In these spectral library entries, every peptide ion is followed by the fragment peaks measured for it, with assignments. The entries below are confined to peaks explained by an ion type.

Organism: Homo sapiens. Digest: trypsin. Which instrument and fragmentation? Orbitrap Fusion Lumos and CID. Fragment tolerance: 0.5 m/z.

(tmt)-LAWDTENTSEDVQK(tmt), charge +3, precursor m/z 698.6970
343.2 22 b1
376.3 316 y1
377.2 26 y1 iso1
414.3 37 b2
486.3 44 y2-H2O
487.3 79 y2-NH3
504.3 999 y2
505.3 90 y2 iso1
571.9 43 b8-H2O++
575.4 31 y8++
580.8 251 b8++
600.3 61 b3
603.4 96 y3
615.2 128 b9-H2O++
624.5 71 b9++
679.9 202 b10-H2O++
715.3 46 b4
718.4 175 y4
719.4 30 y4 iso1
737.3 119 b11-H2O++
746.4 457 b11++
787.1 200 b12-H2O++
796.0 849 b12++
816.4 37 b5
847.4 59 y5
851.0 54 b13-H2O++
860.0 71 b13++
934.5 57 y6
945.4 124 b6
946.5 22 b6 iso1
1059.4 73 b7
1060.5 19 b7 iso1
1160.6 130 b8
1161.5 25 b8 iso1
1247.6 26 b9
1376.5 35 b10
1491.6 85 b11
1492.6 23 b11 iso1
Estimated confidence: 0.99

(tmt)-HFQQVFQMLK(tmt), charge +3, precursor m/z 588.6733
310.8 21 y3++
376.2 536 y1
377.3 140 y1 iso1
386.0 323 b4++
435.4 642 b5++
448.5 95 y5++
489.4 572 y2
490.4 210 y2 iso1
509.1 404 b6++
573.3 999 b7++
620.4 377 y3
621.3 196 y3 iso1
638.2 213 b8++
642.3 36 b3
695.2 435 b9++
748.4 193 y4
770.4 48 b4
771.3 28 b4 iso1
869.4 115 b5
895.5 111 y5
1016.5 45 b6
Estimated confidence: 0.99

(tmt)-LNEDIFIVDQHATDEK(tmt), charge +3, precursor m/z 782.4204
376.3 144 y1
465.3 219 y6++
487.3 106 y2-H2O
505.3 589 y2
529.4 139 y7++
620.4 350 y3
692.9 191 y10++
701.4 239 b4
721.4 999 y4
722.4 114 y4 iso1
766.4 355 y11++
792.4 762 y5
793.3 129 y5 iso1
813.0 730 b12++
814.4 406 b5
823.0 279 y12++
854.4 139 b13-H2O++
863.6 186 b13++
921.0 534 b14++
929.5 360 y6
961.5 542 b6
985.5 209 b15++
1002.1 144 y15++
1074.5 337 b7
1075.4 98 b7 iso1
1172.5 187 y8
1173.6 274 b8
1174.5 84 b8 iso1
1288.7 777 b9
1289.6 143 b9 iso1
1416.7 454 b10
Estimated confidence: 0.99

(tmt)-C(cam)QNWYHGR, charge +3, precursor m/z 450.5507
136.1 32 imm. Y
159.1 191 imm. W
185.1 61 y3++
232.1 117 y2
266.7 73 y4++
359.7 105 y5++
369.2 697 y3
370.2 29 y3 iso1
390.3 66 b1
400.9 202 b4-H2O++
409.7 205 b4++
444.8 999 prec-H2O+++
518.3 102 b2
532.2 820 y4
533.2 40 y4 iso1
559.8 96 b6++
588.3 24 b7++
632.3 591 b3
633.4 40 b3 iso1
718.3 151 y5
719.2 21 y5 iso1
818.4 216 b4
819.2 21 b4 iso1
981.4 67 b5
Estimated confidence: 0.99

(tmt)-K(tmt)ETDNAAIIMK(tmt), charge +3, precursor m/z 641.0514
358.7 52 b2++
376.3 147 y1
377.2 20 y1 iso1
466.8 540 b4++
489.3 41 y2-H2O
490.3 52 y2-NH3
507.3 348 y2
508.3 34 y2 iso1
523.8 128 b5++
559.4 385 b6++ or a1
594.9 999 b7++
620.4 475 y3
621.4 57 y3 iso1
651.4 410 b8++
708.0 308 b9++
733.5 195 y4
734.4 32 y4 iso1
773.4 68 b10++
804.5 112 y5
875.4 40 y6
989.6 153 y7
990.5 27 y7 iso1
1188.6 42 b7
Estimated confidence: 0.99

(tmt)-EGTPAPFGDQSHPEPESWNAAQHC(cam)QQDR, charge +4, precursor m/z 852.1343
422.3 115 y6++
517.3 112 b3
546.2 80 y4
685.3 441 b5
686.3 255 b5 iso1
706.3 198 y5
727.5 187 b12++
751.0 118 y12++
764.3 75 b6-H2O
840.6 117 b14++
843.4 260 y6
844.3 119 y6 iso1
864.1 330 y14++
929.5 84 b7
971.4 180 y7
972.4 102 y7 iso1
977.2 999 y16++
1042.5 154 y8
1043.4 111 y8 iso1
1045.7 106 y17++
1090.2 160 b18++
1101.5 212 b9
1102.5 157 b9 iso1
1147.3 89 b19++
1229.6 120 b10
1230.6 83 b10 iso1
1282.4 176 b22++
1316.5 123 b11
Estimated confidence: 0.99